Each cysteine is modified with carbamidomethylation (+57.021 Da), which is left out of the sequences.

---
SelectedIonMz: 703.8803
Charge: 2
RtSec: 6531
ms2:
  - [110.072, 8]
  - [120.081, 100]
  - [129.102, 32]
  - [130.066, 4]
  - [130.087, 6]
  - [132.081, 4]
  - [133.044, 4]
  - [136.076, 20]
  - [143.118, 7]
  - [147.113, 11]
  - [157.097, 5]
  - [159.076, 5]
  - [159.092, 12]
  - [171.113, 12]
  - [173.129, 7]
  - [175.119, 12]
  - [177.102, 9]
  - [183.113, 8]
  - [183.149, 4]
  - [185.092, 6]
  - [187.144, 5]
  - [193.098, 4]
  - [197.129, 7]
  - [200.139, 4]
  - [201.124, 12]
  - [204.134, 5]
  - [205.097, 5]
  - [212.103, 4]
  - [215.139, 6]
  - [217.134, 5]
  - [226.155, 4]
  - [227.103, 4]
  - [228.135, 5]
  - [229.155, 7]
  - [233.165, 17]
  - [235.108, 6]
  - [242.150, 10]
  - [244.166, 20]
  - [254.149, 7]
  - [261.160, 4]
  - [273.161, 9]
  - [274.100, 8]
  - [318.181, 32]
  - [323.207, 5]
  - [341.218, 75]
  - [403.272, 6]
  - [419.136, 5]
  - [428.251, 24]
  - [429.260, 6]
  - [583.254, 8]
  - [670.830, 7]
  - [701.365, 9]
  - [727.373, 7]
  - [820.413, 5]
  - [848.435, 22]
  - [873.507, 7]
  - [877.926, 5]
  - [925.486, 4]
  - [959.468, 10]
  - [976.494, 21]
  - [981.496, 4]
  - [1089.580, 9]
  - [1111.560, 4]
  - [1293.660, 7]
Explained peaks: 147.113 -> y1 +K, 244.166 -> y2 +P, 341.218 -> y3 +P, 428.251 -> y4 +S, 701.365 -> y6 +CI, 848.435 -> y7 +F, 976.494 -> y8 +Q, 1089.580 -> y9 +I, 1293.660 -> y11 +GF, 171.113 -> b2 +IG, 318.181 -> b3 +F, 129.102 -> y1-H2O, 130.087 -> y1-NH3, 226.155 -> y2-H2O, 323.207 -> y3-H2O, 959.468 -> y8-NH3, 143.118 -> a2, 157.097 -> int. SP-CO, 173.129 -> int. IS-CO, 177.102 -> int. GF-CO, 183.113 -> int. IS-H2O, 185.092 -> int. SP, 201.124 -> int. IS, 205.097 -> int. GF, 233.165 -> int. FI-CO, 242.150 -> int. IQ, 261.160 -> int. FI, 120.081 -> F immonium, 133.044 -> C(cam) immonium
Candidates:
#1 IGFIQFCISPPK | 99%
Chemical formula: C67H103N15O16S; Monoisotopic mass: 1405.7428 Da; Share of listed intensity explained: 69%; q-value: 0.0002; Observed mass: 1405.746 Da; Residues whose order the peaks leave open: C7-I8

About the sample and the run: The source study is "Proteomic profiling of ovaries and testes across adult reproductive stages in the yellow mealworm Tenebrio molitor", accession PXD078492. The sample analysed here came from Tenebrio molitor. Conditions of this sample: material: ovary; time: 1 days post-eclosion. Proteolytic enzyme: trypsin. Peptides were fragmented with HCD and the spectra were recorded on Q Exactive HF.